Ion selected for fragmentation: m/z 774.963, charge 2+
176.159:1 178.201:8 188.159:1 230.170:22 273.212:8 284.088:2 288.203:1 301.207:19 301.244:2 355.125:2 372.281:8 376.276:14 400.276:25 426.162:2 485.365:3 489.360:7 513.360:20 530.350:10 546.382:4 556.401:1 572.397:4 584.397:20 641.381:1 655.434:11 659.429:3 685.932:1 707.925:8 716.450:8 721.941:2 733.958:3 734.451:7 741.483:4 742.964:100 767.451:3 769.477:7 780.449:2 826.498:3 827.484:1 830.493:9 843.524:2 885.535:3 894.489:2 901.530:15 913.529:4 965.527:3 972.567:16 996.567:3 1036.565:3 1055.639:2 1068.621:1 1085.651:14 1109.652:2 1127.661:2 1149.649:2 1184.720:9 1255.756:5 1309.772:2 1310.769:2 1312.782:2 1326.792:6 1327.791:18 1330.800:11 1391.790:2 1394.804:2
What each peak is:
  742.964 precursor-CH4SO^2+
  400.276 b2
  230.170 whole tag
  584.397 b4
  513.360 b3
  301.207 b1
  972.567 y8-CH4SO
  901.530 y7-CH4SO
  1085.651 y9-CH4SO
  376.276 y1
  655.434 b5
  830.493 y6-CH4SO
  1184.720 y10-CH4SO
  372.281 a2
  273.212 a1
  716.450 y5-CH4SO
  769.477 b6
  489.360 y2
  913.529 b8
  572.397 y3-CH4SO
  741.483 a6
  485.365 a3
  1036.565 y8
  659.429 y4-CH4SO
  996.567 b9-CH4SO
  885.535 a8
  826.498 b7
  965.527 y7
  1109.652 b10-CH4SO
  1149.649 y9
  894.489 y6
  780.449 y5
  556.401 a4
Candidate: [TMT6plex]-AVLAANGSM[Oxidation]LK[TMT6plex], probability 99%
Mods: a TMT 6/10/11-plex tag on the N-terminus, oxidation on M9 and a TMT 6/10/11-plex tag on K11
Elemental formula: C62[13C]8H123N15[15N]2O19S
Share of listed intensity explained: 76%
Bond coverage: 10 of 10
Observed mass: 1547.911 Da

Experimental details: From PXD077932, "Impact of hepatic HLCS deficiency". Biological source: Mus musculus. Sample conditions: run type: fraction series; material: liver; genotype: Hlcs floxed; time: 24 h fasted; tmt mix: eGFP-injected control and iCre-injected Hlcs liver knockout; fraction: 11. Digestion enzyme: trypsin. Measured on Orbitrap Fusion Lumos (HCD).